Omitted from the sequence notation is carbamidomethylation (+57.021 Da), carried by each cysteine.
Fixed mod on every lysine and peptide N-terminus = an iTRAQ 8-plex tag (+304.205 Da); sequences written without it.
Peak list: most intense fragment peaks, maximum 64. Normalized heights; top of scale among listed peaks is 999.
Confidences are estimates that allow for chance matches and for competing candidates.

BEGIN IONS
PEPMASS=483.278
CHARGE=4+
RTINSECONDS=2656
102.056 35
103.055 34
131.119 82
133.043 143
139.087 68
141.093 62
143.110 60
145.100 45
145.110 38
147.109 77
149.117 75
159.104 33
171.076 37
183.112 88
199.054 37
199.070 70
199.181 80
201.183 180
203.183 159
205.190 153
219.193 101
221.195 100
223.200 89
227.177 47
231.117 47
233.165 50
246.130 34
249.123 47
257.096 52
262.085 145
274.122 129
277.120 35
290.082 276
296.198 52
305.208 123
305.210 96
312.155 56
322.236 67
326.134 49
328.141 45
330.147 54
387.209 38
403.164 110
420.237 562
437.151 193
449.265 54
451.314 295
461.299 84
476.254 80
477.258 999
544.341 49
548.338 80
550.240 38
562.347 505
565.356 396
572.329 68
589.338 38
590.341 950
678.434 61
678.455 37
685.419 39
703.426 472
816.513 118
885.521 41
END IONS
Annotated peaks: 451.314 y1 | 565.356 y2 | 678.434 y3 | 420.237 b1 | 477.258 b2 | 590.341 b3 | 703.426 b4 | 816.513 b5 | 548.338 y2-NH3 | 572.329 b3-H2O | 685.419 b4-H2O | 449.265 a2 | 562.347 a3 | 274.122 internal LC | 403.164 internal LCE | 102.056 immonium E | 133.043 immonium C(cam) | 305.210 cleaved tag
Assignment: DGIILCEFINK (0.99)
Calculated mass: 1929.0855 Da; Explained intensity: 60%; Bonds covered: 8 of 10; Protein match: Calponin (CNN1, A0ABI7ZW27); Protein positions: 79-89; Species: Felis catus; Precursor neutral mass: 1929.083 Da

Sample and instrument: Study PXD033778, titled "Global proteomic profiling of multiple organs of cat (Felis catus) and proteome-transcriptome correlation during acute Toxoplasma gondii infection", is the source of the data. Species sampled: Felis catus. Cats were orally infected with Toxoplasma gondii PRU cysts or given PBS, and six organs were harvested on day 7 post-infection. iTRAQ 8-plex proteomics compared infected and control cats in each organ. Conditions of this sample: time: 7 days post-infection. The peptides come from proteins digested with trypsin. Acquisition instrument: TripleTOF 5600.